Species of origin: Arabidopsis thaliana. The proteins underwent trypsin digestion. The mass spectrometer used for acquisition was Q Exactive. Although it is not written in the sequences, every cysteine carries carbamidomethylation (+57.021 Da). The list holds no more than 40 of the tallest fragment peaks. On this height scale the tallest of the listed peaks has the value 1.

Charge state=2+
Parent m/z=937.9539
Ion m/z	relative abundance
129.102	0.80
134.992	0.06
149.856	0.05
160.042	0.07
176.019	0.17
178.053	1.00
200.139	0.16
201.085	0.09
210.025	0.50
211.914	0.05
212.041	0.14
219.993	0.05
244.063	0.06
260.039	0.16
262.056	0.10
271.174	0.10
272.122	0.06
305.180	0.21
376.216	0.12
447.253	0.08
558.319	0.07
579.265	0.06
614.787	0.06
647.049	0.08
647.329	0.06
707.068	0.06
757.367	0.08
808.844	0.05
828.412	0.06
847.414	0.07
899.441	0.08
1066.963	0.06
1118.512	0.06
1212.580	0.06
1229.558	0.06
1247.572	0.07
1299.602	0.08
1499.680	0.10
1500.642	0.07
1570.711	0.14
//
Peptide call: KLQEEEAAEEAAEAAKSA, probability 99%
Molecular formula: C77H127N21O33
Share of listed intensity explained: 29%
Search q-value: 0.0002
Precursor neutral mass: 1873.893 Da
Explained peaks: y3 at 305.180, y4 at 376.216, y5 at 447.253, y7 at 647.329, y9 at 847.414, y12 at 1118.512, y13 at 1247.572, b6 at 757.367, b7 at 828.412, b8 at 899.441, b10++ at 579.265, b11++ at 614.787, b12 at 1299.602, b14 at 1499.680, b15 at 1570.711, y13-H2O at 1229.558, y16-NH3++ at 808.844, internal AAK at 271.174, internal EAA at 272.122